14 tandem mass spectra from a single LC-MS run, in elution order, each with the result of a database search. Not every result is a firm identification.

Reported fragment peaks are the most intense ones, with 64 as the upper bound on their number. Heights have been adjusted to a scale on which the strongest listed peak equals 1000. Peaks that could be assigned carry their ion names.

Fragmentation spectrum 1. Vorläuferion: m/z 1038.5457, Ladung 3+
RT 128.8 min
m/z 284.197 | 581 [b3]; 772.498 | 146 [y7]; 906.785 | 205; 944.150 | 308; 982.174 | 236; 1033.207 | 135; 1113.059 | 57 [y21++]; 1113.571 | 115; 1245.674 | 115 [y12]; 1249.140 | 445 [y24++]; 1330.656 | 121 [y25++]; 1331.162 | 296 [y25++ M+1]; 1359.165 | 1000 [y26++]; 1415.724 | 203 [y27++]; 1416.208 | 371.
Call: VAIIGYGSQGHAQAC(cam)NLKDSGVDVTVGLRK
Estimated probability: 60%
Precursor neutral mass: 3112.615 Da

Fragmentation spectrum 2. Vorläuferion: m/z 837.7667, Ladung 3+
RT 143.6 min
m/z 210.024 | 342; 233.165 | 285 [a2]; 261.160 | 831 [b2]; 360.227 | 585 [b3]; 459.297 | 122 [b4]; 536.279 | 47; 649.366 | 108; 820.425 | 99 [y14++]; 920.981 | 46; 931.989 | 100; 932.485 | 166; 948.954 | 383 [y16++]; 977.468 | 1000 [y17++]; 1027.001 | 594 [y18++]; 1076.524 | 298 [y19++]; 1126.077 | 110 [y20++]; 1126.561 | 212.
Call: LFVVVGPC(cam)SIHDIKAAHEYAER
Estimated probability: 90%
Cleavages seen: 6 of 21 | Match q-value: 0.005 | Precursor neutral mass: 2510.278 Da

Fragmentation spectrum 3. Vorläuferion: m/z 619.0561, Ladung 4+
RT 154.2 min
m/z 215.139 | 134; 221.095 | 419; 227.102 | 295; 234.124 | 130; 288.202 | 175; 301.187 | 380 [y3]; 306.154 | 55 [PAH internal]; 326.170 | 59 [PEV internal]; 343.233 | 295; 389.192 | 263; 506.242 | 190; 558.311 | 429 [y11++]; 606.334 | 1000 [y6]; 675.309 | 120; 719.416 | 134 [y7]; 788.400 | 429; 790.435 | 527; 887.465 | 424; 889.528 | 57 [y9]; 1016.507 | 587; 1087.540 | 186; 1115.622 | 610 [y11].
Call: YSDNGTSVSSVNFPEVALPAHPGK
Estimated probability: 60%
Precursor neutral mass: 2472.195 Da

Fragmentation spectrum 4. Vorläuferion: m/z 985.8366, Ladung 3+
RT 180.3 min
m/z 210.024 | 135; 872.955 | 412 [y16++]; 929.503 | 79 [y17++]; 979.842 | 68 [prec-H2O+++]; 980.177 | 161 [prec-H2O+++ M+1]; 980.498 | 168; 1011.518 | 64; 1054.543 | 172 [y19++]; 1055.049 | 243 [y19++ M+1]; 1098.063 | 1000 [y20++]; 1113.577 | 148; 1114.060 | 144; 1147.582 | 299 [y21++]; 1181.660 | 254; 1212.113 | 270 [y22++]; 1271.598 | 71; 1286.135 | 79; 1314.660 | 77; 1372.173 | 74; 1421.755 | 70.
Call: LTNGFEVSSYIGGEGHNLQEHSVVLIR
Estimated probability: 60%
Precursor neutral mass: 2954.488 Da

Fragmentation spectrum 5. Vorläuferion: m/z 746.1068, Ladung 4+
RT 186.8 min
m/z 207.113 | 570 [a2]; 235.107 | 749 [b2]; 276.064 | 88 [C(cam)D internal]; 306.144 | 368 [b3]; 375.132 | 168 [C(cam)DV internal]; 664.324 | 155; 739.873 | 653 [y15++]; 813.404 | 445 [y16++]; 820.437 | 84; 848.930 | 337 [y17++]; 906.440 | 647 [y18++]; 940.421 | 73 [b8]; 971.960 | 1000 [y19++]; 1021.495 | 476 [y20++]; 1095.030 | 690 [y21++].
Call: YAALC(cam)DVFVMDAFGTAHRAEGSTHGVAK
Estimated probability: 90%
Cleavages seen: 9 of 27 | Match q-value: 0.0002 | Precursor neutral mass: 2980.398 Da

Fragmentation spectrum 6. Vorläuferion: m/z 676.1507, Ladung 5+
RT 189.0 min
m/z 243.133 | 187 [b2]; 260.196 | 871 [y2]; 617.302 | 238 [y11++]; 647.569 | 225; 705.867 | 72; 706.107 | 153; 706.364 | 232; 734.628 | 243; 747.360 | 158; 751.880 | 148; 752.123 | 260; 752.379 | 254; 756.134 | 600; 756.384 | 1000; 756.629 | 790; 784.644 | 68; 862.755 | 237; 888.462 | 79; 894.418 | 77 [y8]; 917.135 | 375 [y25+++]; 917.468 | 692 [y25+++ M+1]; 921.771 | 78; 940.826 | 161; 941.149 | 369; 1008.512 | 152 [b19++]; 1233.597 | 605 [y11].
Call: ELISNASDAADKLRFEALAKPELFEGDADLK
Estimated probability: 90%
Cleavages seen: 6 of 30 | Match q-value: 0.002 | Precursor neutral mass: 3375.717 Da

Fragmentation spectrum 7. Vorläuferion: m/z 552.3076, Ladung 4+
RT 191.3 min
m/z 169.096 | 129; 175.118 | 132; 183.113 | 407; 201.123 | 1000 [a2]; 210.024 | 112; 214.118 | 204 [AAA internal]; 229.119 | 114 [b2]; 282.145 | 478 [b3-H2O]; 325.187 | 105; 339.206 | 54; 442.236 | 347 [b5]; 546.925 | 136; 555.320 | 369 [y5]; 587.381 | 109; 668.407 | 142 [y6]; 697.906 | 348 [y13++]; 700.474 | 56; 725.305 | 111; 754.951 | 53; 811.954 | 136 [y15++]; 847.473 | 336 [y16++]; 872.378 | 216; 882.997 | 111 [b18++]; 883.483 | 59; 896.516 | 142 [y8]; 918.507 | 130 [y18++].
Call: EVAAAAADLAEGKIDILIGTHK
Estimated probability: 90%
Cleavages seen: 10 of 21 | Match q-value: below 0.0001 | Precursor neutral mass: 2205.201 Da

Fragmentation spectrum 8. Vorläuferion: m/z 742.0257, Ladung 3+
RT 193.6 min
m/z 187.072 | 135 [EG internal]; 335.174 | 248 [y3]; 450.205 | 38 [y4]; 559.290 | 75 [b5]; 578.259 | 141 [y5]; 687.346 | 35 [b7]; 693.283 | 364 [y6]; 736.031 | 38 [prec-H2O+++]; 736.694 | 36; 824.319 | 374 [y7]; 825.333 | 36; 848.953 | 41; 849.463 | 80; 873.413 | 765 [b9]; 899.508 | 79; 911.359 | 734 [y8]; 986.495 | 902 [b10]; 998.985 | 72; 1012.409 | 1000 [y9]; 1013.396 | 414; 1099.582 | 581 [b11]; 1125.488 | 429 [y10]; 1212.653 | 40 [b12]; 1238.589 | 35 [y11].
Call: KMEGLGAGEILLTSMDQDGMK
Estimated probability: 99%
Cleavages seen: 12 of 20 | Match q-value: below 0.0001 | Precursor neutral mass: 2223.055 Da

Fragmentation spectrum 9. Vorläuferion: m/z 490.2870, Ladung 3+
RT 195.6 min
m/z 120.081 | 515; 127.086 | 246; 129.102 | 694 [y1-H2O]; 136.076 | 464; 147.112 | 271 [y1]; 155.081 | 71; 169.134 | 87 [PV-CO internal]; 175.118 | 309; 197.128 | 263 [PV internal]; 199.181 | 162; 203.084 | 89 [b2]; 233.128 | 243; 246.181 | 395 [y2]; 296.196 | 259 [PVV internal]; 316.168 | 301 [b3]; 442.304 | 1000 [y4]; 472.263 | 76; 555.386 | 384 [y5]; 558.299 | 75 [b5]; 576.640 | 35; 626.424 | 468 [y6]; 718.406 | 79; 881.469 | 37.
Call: MALLEADVALPVVK
Estimated probability: 99%
Cleavages seen: 8 of 13 | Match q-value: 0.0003 | Precursor neutral mass: 1467.839 Da

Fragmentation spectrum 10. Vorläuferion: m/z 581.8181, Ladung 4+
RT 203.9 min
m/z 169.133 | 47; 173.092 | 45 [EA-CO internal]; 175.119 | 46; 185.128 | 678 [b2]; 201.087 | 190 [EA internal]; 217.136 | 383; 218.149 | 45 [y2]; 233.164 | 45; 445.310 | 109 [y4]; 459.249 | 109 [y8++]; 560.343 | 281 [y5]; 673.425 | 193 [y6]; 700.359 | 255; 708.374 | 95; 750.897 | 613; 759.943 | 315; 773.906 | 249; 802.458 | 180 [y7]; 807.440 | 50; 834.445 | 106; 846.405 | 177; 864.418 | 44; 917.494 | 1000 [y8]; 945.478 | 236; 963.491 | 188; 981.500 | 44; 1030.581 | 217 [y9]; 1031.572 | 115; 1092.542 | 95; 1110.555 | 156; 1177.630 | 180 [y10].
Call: ALEAVEQHGIVFIDEIDKVAK
Estimated probability: 90%
Cleavages seen: 9 of 20 | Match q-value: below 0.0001 | Precursor neutral mass: 2323.243 Da

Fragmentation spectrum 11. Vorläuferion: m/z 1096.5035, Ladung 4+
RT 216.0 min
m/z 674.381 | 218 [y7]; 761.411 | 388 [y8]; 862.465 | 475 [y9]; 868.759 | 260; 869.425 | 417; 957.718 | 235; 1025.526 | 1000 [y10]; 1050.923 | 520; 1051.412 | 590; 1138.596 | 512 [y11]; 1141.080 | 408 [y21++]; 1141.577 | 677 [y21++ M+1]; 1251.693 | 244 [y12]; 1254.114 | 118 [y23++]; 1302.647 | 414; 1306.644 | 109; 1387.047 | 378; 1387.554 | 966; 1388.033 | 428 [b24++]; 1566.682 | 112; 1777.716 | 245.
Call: DLWYHEATDNAGDDC(cam)IPEPMEAEDPLFILYTSGSTGKPK
Estimated probability: 60%
Precursor neutral mass: 4381.985 Da

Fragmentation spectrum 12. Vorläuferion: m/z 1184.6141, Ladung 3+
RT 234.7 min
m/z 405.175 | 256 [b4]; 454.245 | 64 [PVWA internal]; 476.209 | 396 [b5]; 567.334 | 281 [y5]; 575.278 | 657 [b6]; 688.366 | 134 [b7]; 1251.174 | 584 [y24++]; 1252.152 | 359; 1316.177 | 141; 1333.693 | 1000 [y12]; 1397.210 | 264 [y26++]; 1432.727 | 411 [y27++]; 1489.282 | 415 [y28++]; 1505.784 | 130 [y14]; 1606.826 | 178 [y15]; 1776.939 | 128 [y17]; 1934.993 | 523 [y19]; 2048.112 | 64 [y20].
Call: AFADAVIAYEPVWAIGTGLTATPQQAQDVHAAIR
Estimated probability: 90%
Cleavages seen: 13 of 33 | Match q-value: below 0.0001 | Precursor neutral mass: 3550.820 Da

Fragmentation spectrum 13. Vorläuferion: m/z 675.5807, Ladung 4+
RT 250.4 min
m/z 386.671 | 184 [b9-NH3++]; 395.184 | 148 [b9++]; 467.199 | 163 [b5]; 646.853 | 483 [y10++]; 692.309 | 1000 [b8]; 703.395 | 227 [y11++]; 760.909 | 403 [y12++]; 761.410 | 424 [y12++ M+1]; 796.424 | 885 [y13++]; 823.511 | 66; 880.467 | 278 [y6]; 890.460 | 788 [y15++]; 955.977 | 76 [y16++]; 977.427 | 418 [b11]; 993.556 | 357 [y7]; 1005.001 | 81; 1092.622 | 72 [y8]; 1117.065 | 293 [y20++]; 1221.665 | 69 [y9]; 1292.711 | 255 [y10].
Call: ANSGHPGAPMGMADIAEVLWRDYLK
Estimated probability: 99%
Cleavages seen: 13 of 24 | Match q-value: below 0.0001 | Precursor neutral mass: 2698.294 Da

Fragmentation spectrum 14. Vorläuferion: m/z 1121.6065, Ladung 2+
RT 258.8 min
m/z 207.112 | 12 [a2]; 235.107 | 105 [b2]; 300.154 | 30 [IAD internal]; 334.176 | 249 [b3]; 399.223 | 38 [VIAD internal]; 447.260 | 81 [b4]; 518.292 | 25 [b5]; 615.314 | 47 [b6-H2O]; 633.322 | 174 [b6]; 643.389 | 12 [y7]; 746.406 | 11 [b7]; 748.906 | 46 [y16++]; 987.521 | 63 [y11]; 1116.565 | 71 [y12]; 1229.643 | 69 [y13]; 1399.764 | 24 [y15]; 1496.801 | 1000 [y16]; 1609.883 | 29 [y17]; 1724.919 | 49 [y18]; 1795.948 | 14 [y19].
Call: SFVIADIPGLIEGASEGAGLGIR
Estimated probability: 99%
Cleavages seen: 11 of 22 | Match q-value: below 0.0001 | Precursor neutral mass: 2241.198 Da

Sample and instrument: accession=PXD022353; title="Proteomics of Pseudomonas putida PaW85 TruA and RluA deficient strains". The origin of the sample is Pseudomonas putida KT2440. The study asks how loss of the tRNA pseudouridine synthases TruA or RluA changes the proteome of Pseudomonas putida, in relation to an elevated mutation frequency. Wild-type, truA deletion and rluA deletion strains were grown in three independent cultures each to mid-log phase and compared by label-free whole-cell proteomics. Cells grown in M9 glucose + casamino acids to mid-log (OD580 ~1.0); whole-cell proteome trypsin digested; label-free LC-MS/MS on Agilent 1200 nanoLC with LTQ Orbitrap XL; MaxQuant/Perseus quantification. Proteins were proteolysed with trypsin. Tandem mass spectra were obtained on LTQ Orbitrap XL.